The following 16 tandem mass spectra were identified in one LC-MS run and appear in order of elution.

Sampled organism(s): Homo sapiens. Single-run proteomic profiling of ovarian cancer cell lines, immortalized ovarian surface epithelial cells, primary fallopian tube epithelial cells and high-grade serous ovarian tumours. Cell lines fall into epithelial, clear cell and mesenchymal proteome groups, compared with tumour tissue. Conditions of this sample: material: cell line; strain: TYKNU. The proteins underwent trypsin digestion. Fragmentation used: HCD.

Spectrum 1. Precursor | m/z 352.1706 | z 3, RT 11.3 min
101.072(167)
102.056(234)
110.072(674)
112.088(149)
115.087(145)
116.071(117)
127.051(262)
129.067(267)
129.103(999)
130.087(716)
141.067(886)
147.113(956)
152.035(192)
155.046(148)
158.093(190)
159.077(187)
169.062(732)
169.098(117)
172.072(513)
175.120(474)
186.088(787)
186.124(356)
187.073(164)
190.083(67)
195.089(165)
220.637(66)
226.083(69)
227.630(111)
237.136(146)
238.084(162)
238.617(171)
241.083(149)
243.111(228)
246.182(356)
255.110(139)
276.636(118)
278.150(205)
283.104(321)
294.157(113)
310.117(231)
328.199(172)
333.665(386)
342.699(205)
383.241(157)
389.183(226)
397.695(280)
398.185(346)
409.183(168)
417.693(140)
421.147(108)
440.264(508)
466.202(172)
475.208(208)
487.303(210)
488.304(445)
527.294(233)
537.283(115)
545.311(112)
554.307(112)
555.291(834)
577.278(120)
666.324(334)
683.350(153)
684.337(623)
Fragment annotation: 147.11 y(1); 246.18 y(2); 383.24 y(3); 440.26 y(4); 220.64 y(4)++; 555.29 y(5); 278.15 y(5)++; 684.34 y(6); 186.09 b(2); 243.11 b(3); 129.10 y(1)-H2O; 130.09 y(1)-NH3; 666.32 y(6)-H2O; 333.67 y(6)-H2O++; 397.70 y(7)-H2O++; 398.19 y(7)-NH3++; 169.06 b(2)-NH3; 226.08 b(3)-NH3; 158.09 a(2); 172.07 internal NG; 195.09 internal GH; 237.14 internal HV; 294.16 internal GHV; 310.12 internal N(+0.98)GH; 409.18 internal N(+0.98)GHV; 101.07 Q immonium; 102.06 E immonium; 110.07 H immonium
Interpretation: ANGQEN(+0.98)GHVK
Estimated confidence: 0.99

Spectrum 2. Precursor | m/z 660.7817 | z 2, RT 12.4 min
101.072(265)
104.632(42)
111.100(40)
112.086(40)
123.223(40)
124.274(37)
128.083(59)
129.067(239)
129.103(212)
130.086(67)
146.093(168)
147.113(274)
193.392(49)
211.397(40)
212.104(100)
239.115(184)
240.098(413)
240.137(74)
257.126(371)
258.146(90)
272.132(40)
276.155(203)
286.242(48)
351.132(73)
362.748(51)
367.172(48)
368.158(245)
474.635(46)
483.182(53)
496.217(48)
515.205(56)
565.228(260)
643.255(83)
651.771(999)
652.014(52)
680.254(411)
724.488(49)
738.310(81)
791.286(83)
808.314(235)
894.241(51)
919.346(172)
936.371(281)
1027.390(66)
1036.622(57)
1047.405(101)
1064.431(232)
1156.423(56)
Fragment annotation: 147.11 y(1); 276.16 y(2); 565.23 y(4); 680.25 y(5); 808.31 y(6); 936.37 y(7); 1064.43 y(8); 257.13 b(2); 129.10 y(1)-H2O; 130.09 y(1)-NH3; 258.15 y(2)-H2O; 791.29 y(6)-NH3; 919.35 y(7)-NH3; 1047.41 y(8)-NH3; 239.12 b(2)-H2O; 240.10 b(2)-NH3; 367.17 b(3)-H2O; 368.16 b(3)-NH3; 496.22 b(4)-NH3; 738.31 b(6)-H2O; 1027.39 b(8)-H2O; 1156.42 b(9)-H2O; 101.07 a(1); 651.77 p-H2O++
Interpretation: QQQQQDC(+57.02)EEK
Estimated confidence: 0.99

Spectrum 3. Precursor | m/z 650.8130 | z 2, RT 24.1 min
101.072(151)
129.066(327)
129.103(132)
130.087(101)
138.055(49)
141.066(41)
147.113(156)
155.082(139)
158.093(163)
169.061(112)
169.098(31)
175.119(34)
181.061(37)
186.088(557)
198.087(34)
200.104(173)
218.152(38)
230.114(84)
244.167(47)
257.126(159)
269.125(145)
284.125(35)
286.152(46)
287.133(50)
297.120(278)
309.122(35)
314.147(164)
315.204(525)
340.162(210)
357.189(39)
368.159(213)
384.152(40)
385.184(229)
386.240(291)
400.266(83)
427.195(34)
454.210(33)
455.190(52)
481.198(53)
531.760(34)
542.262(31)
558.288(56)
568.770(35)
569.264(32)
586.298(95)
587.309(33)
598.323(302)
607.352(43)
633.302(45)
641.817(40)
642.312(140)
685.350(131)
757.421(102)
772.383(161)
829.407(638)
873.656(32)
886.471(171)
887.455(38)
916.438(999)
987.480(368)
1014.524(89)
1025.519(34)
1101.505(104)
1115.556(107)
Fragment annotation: 147.11 y(1); 218.15 y(2); 315.20 y(3); 386.24 y(4); 598.32 y(6); 685.35 y(7); 772.38 y(8); 829.41 y(9); 916.44 y(10); 987.48 y(11); 1101.51 y(12); 129.07 b(2); 200.10 b(3); 314.15 b(4); 385.18 b(5); 129.10 y(1)-H2O; 130.09 y(1)-NH3; 542.26 y(12)-H2O++; 297.12 b(4)-NH3; 368.16 b(5)-NH3; 454.21 b(6)-H2O; 455.19 b(6)-NH3; 101.07 a(2); 286.15 a(4); 357.19 a(5); 641.82 p-H2O++; 158.09 internal AN-CO; 169.10 internal AP; 186.09 internal AN; 257.13 internal AAN; 284.13 internal PDA
Interpretation: GAANASGSSPDAPAK
Estimated confidence: 0.99

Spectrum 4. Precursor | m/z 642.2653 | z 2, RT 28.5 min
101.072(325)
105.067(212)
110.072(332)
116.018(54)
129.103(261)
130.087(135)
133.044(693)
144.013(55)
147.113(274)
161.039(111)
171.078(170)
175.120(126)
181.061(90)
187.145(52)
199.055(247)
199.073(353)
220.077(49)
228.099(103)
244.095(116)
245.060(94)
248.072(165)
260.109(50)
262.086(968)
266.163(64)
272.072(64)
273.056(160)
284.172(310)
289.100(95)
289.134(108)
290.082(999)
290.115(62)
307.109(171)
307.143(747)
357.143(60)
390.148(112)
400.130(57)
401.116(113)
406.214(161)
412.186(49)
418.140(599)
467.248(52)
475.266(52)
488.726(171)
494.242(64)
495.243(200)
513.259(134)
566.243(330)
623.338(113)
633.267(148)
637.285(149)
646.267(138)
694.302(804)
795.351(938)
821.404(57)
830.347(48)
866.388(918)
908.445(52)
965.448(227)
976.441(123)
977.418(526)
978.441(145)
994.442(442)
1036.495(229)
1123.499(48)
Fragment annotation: 147.11 y(1); 307.14 y(2); 406.21 y(3); 566.24 y(4); 637.29 y(5); 694.30 y(6); 795.35 y(7); 866.39 y(8); 994.44 y(9); 1123.50 y(10); 290.08 b(2); 418.14 b(3); 129.10 y(1)-H2O; 130.09 y(1)-NH3; 289.13 y(2)-H2O; 290.12 y(2)-NH3; 976.44 y(9)-H2O; 977.42 y(9)-NH3; 488.73 y(9)-H2O++; 272.07 b(2)-H2O; 400.13 b(3)-H2O; 401.12 b(3)-NH3; 133.04 a(1); 262.09 a(2); 390.15 a(3); 633.27 p-H2O++; 260.11 internal C(+57.02)V; 289.10 internal GAC(+57.02); 101.07 Q immonium
Interpretation: C(+57.02)EQATGAC(+57.02)VC(+57.02)K
Estimated confidence: 0.99

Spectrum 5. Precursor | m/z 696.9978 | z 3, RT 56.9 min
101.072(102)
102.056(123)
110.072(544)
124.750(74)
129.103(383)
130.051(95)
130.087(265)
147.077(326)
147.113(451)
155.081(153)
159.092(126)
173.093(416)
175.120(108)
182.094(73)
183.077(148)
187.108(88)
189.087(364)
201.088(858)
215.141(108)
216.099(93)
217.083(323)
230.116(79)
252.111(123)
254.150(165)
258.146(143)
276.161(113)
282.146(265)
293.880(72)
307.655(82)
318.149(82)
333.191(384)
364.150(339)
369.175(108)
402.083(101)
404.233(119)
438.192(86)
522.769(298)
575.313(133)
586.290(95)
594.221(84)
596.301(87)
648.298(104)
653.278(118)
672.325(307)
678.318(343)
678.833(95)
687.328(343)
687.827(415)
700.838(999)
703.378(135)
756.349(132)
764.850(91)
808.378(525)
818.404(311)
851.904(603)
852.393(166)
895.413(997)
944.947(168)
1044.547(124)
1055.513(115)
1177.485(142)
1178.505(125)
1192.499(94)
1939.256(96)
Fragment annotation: 147.11 y(1); 575.31 y(5); 1044.55 y(9); 522.77 y(9)++; 672.33 y(12)++; 700.84 y(13)++; 808.38 y(15)++; 851.90 y(16)++; 895.41 y(17)++; 944.95 y(18)++; 201.09 b(2); 129.10 y(1)-H2O; 130.09 y(1)-NH3; 258.15 y(2)-H2O; 756.35 y(14)-NH3++; 183.08 b(2)-H2O; 282.15 b(3)-H2O; 369.18 b(4)-H2O; 102.06 a(1); 173.09 a(2); 155.08 internal GP; 187.11 internal VS; 189.09 internal TD-CO; 216.10 internal SQ; 217.08 internal TD; 101.07 Q immonium
Interpretation: EAVSSSQGPSDPTDRAEVEK
Estimated confidence: 0.90

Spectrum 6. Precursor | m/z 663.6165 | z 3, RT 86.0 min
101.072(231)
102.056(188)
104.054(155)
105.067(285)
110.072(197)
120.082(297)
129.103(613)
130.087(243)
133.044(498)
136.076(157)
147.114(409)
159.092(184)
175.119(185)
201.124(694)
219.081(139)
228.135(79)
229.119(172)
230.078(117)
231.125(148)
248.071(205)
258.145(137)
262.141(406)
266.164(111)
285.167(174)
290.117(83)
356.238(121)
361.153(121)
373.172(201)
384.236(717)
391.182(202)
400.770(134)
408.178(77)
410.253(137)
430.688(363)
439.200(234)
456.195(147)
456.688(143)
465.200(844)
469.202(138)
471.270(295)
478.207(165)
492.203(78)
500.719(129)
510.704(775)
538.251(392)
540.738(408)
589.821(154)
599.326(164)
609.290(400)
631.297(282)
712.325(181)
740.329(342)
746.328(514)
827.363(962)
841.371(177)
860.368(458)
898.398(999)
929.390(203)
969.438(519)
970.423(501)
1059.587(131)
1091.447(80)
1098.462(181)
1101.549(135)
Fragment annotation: 147.11 y(1); 262.14 y(2); 391.18 y(3); 538.25 y(4); 609.29 y(5); 740.33 y(6); 827.36 y(7); 898.40 y(8); 969.44 y(9); 285.17 b(2); 384.24 b(3); 471.27 b(4); 631.30 b(5); 746.33 b(6); 860.37 b(7); 430.69 b(7)++; 510.70 b(8)++; 1091.45 b(9); 129.10 y(1)-H2O; 130.09 y(1)-NH3; 373.17 y(3)-H2O; 356.24 a(3); 219.08 internal SM; 228.14 internal QV; 230.08 internal DN; 248.07 internal SC(+57.02); 290.12 internal ASM; 361.15 internal AASM; 101.07 Q immonium; 102.06 E immonium; 104.05 M immonium; 120.08 F immonium; 133.04 C(cam) immonium
Interpretation: RQVSC(+57.02)DNC(+57.02)AASMAFEDK
Estimated confidence: 0.99

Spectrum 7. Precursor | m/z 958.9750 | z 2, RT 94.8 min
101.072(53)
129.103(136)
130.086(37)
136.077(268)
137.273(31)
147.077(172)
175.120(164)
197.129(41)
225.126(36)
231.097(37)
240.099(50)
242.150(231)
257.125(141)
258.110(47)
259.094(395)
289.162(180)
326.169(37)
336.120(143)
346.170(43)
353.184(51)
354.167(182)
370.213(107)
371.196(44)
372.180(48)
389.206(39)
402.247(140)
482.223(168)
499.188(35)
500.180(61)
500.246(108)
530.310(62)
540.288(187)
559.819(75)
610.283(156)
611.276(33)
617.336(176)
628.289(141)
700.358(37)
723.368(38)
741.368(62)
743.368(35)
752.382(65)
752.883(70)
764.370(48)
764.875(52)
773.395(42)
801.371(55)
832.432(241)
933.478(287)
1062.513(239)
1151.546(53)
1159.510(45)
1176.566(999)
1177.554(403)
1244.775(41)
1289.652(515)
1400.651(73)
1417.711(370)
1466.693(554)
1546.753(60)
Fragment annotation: 175.12 y(1); 289.16 y(2); 402.25 y(3); 530.31 y(4); 617.34 y(5); 832.43 y(7); 933.48 y(8); 1062.51 y(9); 1176.57 y(10); 1289.65 y(11); 1417.71 y(12); 773.40 y(13)++; 259.09 b(2); 372.18 b(3); 628.29 b(5); 700.36 y(12)-H2O++; 764.88 y(13)-NH3++; 354.17 b(3)-H2O; 482.22 b(4)-H2O; 610.28 b(5)-H2O; 611.28 b(5)-NH3; 723.37 b(6)-H2O; 231.10 a(2); 242.15 internal LQ; 257.13 internal QQ; 353.18 internal ELQ-H2O; 370.21 internal LQQ; 371.20 internal ELQ; 101.07 Q immonium
Interpretation: EELQQINETSQSQLNR
Estimated confidence: 0.99

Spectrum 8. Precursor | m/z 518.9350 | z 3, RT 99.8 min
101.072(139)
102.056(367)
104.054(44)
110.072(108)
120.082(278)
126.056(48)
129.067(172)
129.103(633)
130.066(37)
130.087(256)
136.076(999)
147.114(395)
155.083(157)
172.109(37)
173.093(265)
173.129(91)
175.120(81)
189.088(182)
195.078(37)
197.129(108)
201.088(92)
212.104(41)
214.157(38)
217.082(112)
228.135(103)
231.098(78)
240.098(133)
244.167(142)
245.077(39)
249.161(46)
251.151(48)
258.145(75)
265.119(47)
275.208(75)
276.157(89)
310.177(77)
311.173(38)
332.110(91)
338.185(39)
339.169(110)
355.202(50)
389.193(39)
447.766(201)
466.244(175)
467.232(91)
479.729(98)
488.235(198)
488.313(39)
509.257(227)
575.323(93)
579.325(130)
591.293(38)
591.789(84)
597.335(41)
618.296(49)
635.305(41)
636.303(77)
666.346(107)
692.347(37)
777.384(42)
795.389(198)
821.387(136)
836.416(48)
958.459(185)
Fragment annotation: 147.11 y(1); 275.21 y(2); 666.35 y(5); 795.39 y(6); 958.46 y(7); 479.73 y(7)++; 597.34 b(5); 129.10 y(1)-H2O; 130.09 y(1)-NH3; 777.38 y(6)-H2O; 389.19 y(6)-H2O++; 591.29 y(9)-H2O++; 591.79 y(9)-NH3++; 240.10 b(2)-NH3; 338.19 b(3)-H2O; 339.17 b(3)-NH3; 466.24 b(4)-H2O; 579.33 b(5)-H2O; 101.07 a(1); 217.08 internal ED-CO; 228.14 internal QV; 245.08 internal ED; 102.06 E immonium; 120.08 F immonium; 136.08 Y immonium
Interpretation: QQVQIYEEDFKK
Estimated confidence: 0.90

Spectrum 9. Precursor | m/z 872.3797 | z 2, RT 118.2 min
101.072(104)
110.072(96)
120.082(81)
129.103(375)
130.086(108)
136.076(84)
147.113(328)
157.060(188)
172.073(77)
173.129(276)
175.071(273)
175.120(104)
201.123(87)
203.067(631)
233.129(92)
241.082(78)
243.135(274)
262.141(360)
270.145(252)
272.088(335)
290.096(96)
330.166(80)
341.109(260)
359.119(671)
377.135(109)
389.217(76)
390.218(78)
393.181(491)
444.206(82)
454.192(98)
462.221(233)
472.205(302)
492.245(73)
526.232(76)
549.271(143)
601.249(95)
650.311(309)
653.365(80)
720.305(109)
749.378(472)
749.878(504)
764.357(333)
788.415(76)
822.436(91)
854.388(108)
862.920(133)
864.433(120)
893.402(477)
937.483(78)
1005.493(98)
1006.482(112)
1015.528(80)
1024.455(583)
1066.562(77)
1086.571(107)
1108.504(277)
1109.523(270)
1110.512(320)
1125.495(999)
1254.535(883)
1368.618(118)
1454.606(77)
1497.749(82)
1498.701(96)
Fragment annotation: 147.11 y(1); 262.14 y(2); 393.18 y(3); 492.25 y(4); 549.27 y(5); 650.31 y(6); 764.36 y(7); 893.40 y(8); 1024.46 y(9); 1125.50 y(10); 1254.54 y(11); 203.07 b(2); 290.10 b(3); 377.14 b(4); 720.31 b(7); 129.10 y(1)-H2O; 130.09 y(1)-NH3; 272.09 b(3)-H2O; 359.12 b(4)-H2O; 472.21 b(5)-H2O; 601.25 b(6)-H2O; 175.07 a(2); 173.13 internal SL-CO; 201.12 internal SL; 243.14 internal LE; 330.17 internal SLE
Interpretation: SDSSLETMENTGVMDK
Estimated confidence: 0.99

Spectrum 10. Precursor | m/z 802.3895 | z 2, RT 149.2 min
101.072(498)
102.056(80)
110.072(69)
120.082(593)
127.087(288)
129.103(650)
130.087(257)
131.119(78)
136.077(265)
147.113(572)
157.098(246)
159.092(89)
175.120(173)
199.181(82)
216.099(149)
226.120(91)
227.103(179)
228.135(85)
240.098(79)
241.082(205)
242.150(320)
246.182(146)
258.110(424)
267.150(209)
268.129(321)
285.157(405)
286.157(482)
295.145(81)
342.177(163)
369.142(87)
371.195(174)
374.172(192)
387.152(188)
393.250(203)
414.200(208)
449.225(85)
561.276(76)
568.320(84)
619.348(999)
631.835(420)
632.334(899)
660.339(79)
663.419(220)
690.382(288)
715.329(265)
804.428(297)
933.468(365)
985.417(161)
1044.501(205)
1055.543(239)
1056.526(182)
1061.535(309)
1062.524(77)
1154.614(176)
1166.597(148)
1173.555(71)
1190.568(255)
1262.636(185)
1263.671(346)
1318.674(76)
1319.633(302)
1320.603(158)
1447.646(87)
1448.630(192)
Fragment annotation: 147.11 y(1); 246.18 y(2); 393.25 y(3); 619.35 y(5); 690.38 y(6); 804.43 y(7); 933.47 y(8); 1061.54 y(9); 1190.57 y(10); 1319.63 y(11); 157.10 b(1); 285.16 b(2); 414.20 b(3); 985.42 b(8); 130.09 y(1)-NH3; 1044.50 y(9)-NH3; 1173.56 y(10)-NH3; 715.33 y(12)-H2O++; 267.15 b(2)-H2O; 268.13 b(2)-NH3; 129.10 a(1); 227.10 internal PE; 240.10 internal QE-H2O; 258.11 internal QE; 369.14 internal QEE-H2O; 374.17 internal PEF; 387.15 internal QEE; 101.07 Q immonium; 102.06 E immonium; 120.08 F immonium
Interpretation: (+43.01)-LQEEQENAPEFVK
Estimated confidence: 0.99

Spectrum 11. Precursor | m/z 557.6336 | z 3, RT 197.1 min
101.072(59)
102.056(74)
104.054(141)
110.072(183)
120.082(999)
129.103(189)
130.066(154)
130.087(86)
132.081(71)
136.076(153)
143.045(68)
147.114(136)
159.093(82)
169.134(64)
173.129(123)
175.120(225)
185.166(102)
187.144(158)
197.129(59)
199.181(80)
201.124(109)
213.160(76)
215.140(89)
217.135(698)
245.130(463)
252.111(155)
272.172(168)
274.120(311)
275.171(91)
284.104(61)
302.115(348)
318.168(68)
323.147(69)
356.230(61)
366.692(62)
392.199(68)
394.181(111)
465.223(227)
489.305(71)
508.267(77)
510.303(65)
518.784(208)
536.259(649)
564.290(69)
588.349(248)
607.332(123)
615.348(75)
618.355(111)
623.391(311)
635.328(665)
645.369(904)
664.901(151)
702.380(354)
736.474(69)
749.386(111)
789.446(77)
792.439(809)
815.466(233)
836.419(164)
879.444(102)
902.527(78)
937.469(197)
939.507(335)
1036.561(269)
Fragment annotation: 175.12 y(1); 588.35 y(6); 645.37 y(7); 792.44 y(8); 939.51 y(9); 1036.56 y(10); 518.78 y(10)++; 252.11 b(2); 323.15 b(3); 394.18 b(4); 465.22 b(5); 536.26 b(6); 635.33 b(7); 318.17 b(7)++; 366.69 b(8)++; 879.44 b(9); 508.27 a(6); 607.33 a(7); 169.13 internal VP-CO; 185.17 internal VL-CO; 197.13 internal VP; 213.16 internal VL; 217.14 internal PF-CO; 245.13 internal PF; 392.20 internal PFF; 110.07 H immonium; 120.08 F immonium
Interpretation: HNAAAAVPFFGGGSVLR
Estimated confidence: 0.99

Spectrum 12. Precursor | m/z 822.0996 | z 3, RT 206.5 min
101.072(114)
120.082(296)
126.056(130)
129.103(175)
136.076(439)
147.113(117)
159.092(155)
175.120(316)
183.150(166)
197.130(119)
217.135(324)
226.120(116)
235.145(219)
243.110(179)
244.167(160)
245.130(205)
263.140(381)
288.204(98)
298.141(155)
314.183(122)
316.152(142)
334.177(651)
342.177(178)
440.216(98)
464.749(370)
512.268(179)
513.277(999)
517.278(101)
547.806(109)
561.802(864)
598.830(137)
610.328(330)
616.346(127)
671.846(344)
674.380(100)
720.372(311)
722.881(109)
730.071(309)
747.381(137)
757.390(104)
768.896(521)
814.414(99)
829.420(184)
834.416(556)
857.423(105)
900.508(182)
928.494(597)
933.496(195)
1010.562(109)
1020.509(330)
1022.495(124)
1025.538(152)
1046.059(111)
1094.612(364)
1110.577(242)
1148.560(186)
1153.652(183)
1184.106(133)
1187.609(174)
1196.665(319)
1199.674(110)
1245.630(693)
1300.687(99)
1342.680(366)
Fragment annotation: 175.12 y(1); 288.20 y(2); 616.35 y(5); 747.38 y(6); 834.42 y(7); 933.50 y(8); 1020.51 y(9); 1245.63 y(11); 1342.68 y(12); 671.85 y(12)++; 720.37 y(13)++; 768.90 y(14)++; 1046.06 y(19)++; 1110.58 y(20)++; 1184.11 y(21)++; 245.13 b(2); 829.42 b(7); 928.49 b(8); 464.75 b(8)++; 1025.54 b(9); 513.28 b(9)++; 561.80 b(10)++; 610.33 b(11)++; 722.88 b(13)++; 757.39 b(14)-H2O++; 217.14 a(2); 197.13 internal VP; 226.12 internal PQ; 517.28 internal PPPPQ; 101.07 Q immonium; 120.08 F immonium
Interpretation: PFEDALRVPPPPQSVSMAEQLR
Estimated confidence: 0.99

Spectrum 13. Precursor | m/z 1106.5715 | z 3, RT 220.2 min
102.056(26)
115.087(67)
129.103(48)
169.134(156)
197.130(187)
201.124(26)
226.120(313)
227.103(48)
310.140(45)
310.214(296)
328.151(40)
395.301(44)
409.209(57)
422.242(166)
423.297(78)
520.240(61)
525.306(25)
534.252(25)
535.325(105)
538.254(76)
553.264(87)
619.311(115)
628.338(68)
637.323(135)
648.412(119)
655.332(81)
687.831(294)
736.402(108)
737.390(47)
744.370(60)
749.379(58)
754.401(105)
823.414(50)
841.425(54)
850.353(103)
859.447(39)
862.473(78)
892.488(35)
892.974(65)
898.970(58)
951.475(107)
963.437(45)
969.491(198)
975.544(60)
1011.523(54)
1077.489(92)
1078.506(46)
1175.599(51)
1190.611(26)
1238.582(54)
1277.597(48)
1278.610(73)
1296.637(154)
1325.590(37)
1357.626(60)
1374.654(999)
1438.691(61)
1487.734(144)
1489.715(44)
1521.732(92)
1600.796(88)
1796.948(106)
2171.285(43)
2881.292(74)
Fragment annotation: 534.25 y(5); 850.35 y(8); 963.44 y(9); 1077.49 y(10); 1277.60 y(12); 1374.65 y(13); 687.83 y(13)++; 1487.73 y(14); 744.37 y(14)++; 1600.80 y(15); 1796.95 y(17); 898.97 y(17)++; 1011.52 y(19)++; 227.10 b(2); 655.33 b(6); 754.40 b(7); 841.43 b(8); 969.49 b(9); 1296.64 b(12); 1521.73 b(14); 129.10 y(1)-H2O; 1357.63 y(13)-NH3; 538.25 b(5)-H2O; 637.32 b(6)-H2O; 736.40 b(7)-H2O; 823.41 b(8)-H2O; 951.48 b(9)-H2O; 1278.61 b(12)-H2O; 102.06 a(1); 328.15 a(3); 169.13 internal PV-CO; 197.13 internal PV; 201.12 internal VT; 226.12 internal QP; 310.21 internal PVL; 422.24 internal PQPV; 423.30 internal PVLI; 525.31 internal PSINI; 535.33 internal PQPVL; 553.26 internal PTEPQ; 648.41 internal PQPVLI
Interpretation: EPEVTVVSQPTEPQPVLIPSININSDSGENK
Estimated confidence: 0.95

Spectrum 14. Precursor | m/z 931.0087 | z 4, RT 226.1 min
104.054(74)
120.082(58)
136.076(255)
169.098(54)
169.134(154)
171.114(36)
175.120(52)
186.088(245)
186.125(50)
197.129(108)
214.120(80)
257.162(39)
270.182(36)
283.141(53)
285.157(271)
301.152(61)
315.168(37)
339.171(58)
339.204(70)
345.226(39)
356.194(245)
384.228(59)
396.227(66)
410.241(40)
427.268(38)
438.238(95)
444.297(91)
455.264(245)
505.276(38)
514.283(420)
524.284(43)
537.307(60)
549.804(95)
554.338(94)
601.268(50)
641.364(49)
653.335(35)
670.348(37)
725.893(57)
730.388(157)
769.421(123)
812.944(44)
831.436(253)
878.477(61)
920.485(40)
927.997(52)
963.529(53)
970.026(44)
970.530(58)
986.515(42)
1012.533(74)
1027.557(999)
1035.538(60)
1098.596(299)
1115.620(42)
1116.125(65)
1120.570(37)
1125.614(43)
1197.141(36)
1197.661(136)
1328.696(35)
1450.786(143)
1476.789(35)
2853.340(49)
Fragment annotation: 175.12 y(1); 345.23 y(3); 444.30 y(4); 730.39 y(7); 831.44 y(8); 1027.56 y(10); 514.28 y(10)++; 1098.60 y(11); 549.80 y(11)++; 1197.66 y(12); 1328.70 y(13); 1476.79 y(28)++; 186.09 b(2); 285.16 b(3); 356.19 b(4); 455.26 b(5); 554.34 b(6); 641.36 b(7); 769.42 b(9); 1115.62 b(23)++; 427.27 y(4)-NH3; 505.28 y(10)-H2O++; 986.52 y(19)-H2O++; 339.17 b(4)-NH3; 438.24 b(5)-NH3; 537.31 b(6)-NH3; 257.16 a(3); 169.10 internal AP; 169.13 internal PV-CO; 171.11 internal VA; 186.13 internal NV-CO; 197.13 internal PV; 214.12 internal NV; 270.18 internal VAV; 315.17 internal SIN; 339.20 internal PLQ; 384.23 internal NVAV; 396.23 internal PLQG; 410.24 internal APLQ; 524.28 internal PLQGQ; 104.05 M immonium; 136.08 Y immonium; 1116.13 b(23)++ isotope
Interpretation: ANVAVVSGAPLQGQLVARPSSINYMVAPVTGNDVGIR
Estimated confidence: 0.90

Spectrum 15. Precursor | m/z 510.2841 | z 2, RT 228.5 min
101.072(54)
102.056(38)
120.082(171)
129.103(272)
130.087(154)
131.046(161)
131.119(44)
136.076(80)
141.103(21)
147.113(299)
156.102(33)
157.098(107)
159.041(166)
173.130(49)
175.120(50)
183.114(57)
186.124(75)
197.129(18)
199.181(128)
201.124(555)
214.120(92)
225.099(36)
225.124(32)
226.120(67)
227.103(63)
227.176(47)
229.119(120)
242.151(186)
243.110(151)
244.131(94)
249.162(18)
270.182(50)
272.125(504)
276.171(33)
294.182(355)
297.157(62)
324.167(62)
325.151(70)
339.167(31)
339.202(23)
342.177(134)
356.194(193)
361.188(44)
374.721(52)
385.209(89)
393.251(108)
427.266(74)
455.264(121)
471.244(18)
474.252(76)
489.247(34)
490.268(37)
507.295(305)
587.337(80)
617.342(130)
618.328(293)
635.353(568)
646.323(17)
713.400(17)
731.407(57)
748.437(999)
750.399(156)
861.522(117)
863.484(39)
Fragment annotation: 147.11 y(1); 294.18 y(2); 393.25 y(3); 507.30 y(4); 635.35 y(5); 748.44 y(6); 374.72 y(6)++; 861.52 y(7); 159.04 b(1); 272.13 b(2); 385.21 b(3); 129.10 y(1)-H2O; 130.09 y(1)-NH3; 276.17 y(2)-H2O; 490.27 y(4)-NH3; 618.33 y(5)-NH3; 731.41 y(6)-NH3; 131.05 a(1); 244.13 a(2); 186.12 internal NV-CO; 199.18 internal IL-CO; 214.12 internal NV; 227.18 internal IL; 242.15 internal LQ; 243.11 internal QN; 342.18 internal QNV; 356.19 internal LQN; 361.19 internal NVF; 455.26 internal LQNV; 489.25 internal QNVF; 101.07 Q immonium; 120.08 F immonium
Interpretation: (+43.01)-DILQNVFK
Estimated confidence: 0.99

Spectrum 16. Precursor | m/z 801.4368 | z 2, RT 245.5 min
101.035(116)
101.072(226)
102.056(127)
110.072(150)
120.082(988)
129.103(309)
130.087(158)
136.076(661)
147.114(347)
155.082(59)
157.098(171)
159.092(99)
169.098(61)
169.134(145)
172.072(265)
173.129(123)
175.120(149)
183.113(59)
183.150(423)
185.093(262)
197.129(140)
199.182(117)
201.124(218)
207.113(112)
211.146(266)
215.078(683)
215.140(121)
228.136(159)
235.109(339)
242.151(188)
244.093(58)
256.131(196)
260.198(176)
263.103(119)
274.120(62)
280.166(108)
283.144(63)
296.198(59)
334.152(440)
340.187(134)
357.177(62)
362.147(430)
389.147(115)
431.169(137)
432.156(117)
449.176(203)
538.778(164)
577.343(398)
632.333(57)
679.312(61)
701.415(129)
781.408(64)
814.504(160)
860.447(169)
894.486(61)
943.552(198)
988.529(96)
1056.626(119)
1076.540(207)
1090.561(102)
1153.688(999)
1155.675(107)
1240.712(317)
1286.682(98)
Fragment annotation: 147.11 y(1); 260.20 y(2); 701.42 y(6); 814.50 y(7); 943.55 y(8); 1056.63 y(9); 1153.69 y(10); 577.34 y(10)++; 1240.71 y(11); 101.04 b(1); 215.08 b(2); 362.15 b(3); 449.18 b(4); 129.10 y(1)-H2O; 130.09 y(1)-NH3; 431.17 b(4)-H2O; 432.16 b(4)-NH3; 334.15 a(3); 157.10 internal SP-CO; 183.15 internal PL-CO; 185.09 internal SP; 207.11 internal FS-CO; 211.15 internal PL; 235.11 internal FS; 340.19 internal PLE; 102.06 E immonium; 120.08 F immonium
Interpretation: (+43.01)-GNFSPLELDNVLLK
Estimated confidence: 0.99